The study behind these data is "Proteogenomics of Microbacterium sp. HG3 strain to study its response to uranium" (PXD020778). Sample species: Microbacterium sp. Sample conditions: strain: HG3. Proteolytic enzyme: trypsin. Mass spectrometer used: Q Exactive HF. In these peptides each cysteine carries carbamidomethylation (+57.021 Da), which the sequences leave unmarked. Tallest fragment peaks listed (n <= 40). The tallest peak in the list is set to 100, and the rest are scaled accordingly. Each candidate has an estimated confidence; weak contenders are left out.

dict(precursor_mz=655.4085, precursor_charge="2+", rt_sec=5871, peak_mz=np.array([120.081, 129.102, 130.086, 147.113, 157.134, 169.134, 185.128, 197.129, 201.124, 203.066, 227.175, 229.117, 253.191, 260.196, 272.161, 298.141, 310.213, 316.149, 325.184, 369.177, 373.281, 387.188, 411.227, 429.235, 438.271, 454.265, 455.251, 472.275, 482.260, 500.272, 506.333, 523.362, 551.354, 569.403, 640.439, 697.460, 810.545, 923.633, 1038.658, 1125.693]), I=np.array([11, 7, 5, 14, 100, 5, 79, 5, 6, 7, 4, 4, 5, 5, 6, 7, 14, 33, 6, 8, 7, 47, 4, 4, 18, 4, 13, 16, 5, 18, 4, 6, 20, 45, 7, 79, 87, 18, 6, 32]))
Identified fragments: {"y1 +K": 147.113, "y2 +L": 260.196, "y3 +L": 373.281, "y5 +PV": 569.403, "y6 +A": 640.439, "y7 +G": 697.460, "y8 +L": 810.545, "y9 +I": 923.633, "y10 +D": 1038.658, "y11 +S": 1125.693, "b2 +AL": 185.128, "b3 +S": 272.161, "b4 +D": 387.188, "b5 +I": 500.272, "y1-H2O": 129.102, "y1-NH3": 130.086, "b4-H2O": 369.177, "b5-H2O": 482.260, "a2": 157.134, "a5": 472.275, "internal-PV-CO": 169.134, "internal-PV": 197.129, "internal-LS": 201.124, "internal-SD": 203.066, "internal-IL": 227.175, "internal-DI": 229.117, "internal-LSD-H2O": 298.141, "internal-PVL": 310.213, "internal-LSD": 316.149, "internal-GAPV": 325.184, "internal-LSDI": 429.235}
Possible identities:
- ALSDILGAPVLLK 99%
Modifications: none | Formula: C61H108N14O17 | Theoretical neutral mass: 1308.8017 Da | Cleavages seen: 10 of 12 | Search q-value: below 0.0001 | Precursor neutral mass: 1308.802 Da | Order not shown by the fragments: A1-L2, P9-V10